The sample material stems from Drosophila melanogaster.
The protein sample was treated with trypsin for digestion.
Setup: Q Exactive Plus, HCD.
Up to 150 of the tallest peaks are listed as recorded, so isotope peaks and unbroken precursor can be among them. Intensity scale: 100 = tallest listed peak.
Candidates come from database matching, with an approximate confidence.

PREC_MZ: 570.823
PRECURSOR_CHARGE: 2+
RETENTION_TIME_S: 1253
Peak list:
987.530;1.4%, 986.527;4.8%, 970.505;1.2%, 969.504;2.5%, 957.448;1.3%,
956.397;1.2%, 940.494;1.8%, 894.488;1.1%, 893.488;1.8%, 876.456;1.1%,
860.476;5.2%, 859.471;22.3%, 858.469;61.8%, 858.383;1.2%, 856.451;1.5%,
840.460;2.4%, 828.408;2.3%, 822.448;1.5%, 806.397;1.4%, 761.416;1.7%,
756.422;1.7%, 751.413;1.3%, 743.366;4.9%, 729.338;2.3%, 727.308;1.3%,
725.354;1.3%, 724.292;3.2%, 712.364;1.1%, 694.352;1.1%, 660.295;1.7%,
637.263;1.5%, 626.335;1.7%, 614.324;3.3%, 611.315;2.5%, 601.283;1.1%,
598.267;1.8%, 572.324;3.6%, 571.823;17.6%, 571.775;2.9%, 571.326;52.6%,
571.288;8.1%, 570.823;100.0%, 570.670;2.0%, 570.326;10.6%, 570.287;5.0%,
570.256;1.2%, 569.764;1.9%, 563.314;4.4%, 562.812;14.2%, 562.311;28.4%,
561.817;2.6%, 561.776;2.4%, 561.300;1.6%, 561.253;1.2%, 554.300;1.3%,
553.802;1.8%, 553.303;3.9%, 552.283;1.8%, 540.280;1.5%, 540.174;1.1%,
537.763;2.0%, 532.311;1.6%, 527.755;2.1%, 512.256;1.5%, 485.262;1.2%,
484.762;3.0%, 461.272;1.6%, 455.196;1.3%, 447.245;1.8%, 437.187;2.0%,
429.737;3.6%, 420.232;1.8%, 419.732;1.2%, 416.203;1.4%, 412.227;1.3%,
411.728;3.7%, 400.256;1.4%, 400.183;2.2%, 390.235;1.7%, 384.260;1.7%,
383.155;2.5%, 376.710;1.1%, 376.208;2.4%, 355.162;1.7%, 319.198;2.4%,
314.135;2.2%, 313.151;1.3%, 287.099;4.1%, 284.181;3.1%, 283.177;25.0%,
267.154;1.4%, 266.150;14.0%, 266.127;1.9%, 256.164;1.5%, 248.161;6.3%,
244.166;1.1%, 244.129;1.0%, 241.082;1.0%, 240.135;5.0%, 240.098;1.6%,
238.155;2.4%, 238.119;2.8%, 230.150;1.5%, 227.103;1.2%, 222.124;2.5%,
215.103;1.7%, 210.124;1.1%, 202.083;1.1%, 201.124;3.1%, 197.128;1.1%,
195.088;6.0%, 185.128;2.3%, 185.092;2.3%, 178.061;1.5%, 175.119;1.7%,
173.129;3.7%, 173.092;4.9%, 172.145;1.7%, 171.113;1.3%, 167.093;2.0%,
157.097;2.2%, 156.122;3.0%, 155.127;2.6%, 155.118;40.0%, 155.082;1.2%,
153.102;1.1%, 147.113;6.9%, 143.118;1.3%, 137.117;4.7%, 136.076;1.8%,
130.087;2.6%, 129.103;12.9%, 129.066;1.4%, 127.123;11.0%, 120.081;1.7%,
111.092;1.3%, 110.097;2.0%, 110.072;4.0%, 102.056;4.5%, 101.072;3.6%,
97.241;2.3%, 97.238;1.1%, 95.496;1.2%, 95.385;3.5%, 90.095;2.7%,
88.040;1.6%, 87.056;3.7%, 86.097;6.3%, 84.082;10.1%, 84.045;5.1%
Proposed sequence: [Delta:H(2)C(2)]-KQPSAAAAAATK - 85%; else none of these - 15%
Mods: an acetaldehyde adduct on the N-terminus; Bond coverage: 9 of 11; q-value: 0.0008; Protein match: LD07162p (vig, Q9V426); Protein's organism: Drosophila melanogaster; Observed mass: 1139.631 Da
Annotation: 84.05 (imm. Q-NH3), 84.08 (imm. K-NH3), 101.07 (imm. Q), 127.12 (a1), 129.10 (y1-H2O), 130.09 (y1-NH3), 147.11 (y1), 155.08 (int AT-H2O), 155.12 (b1), 156.12 (b1 iso1), 157.10 (int PS-CO), 173.09 (int AT), 185.09 (int PS), 230.15 (y2-H2O), 244.13 (int AAT), 248.16 (y2), 266.15 (b2-NH3), 267.15 (b2-NH3 iso1), 283.18 (b2), 284.18 (b2 iso1), 313.15 (int QPS), 319.20 (y3), 376.21 (b8++), 376.71 (b8++ iso1), 390.24 (y4), 411.73 (b9++), 412.23 (b9++ iso1), 429.74 (y10++), 447.25 (b10++), 461.27 (y5), 484.76 (y11-H2O++), 485.26 (y11-H2O++ iso1), 532.31 (y6), 561.82 (precursor-H2O++), 562.31 (precursor-NH3++), 562.81 (precursor-NH3++ iso1), 563.31 (precursor-NH3++ iso2), 570.82 (precursor++), 571.33 (precursor++ iso1), 571.82 (precursor++ iso2), 572.32 (precursor++ iso3), 751.41 (b8), 761.42 (y9), 822.45 (b9), 840.46 (y10-H2O), 858.47 (y10), 859.47 (y10 iso1), 860.48 (y10 iso2), 876.46 (b10-NH3), 893.49 (b10), 894.49 (b10 iso1), 969.50 (y11-NH3), 970.51 (y11-NH3 iso1), 986.53 (y11), 987.53 (y11 iso1)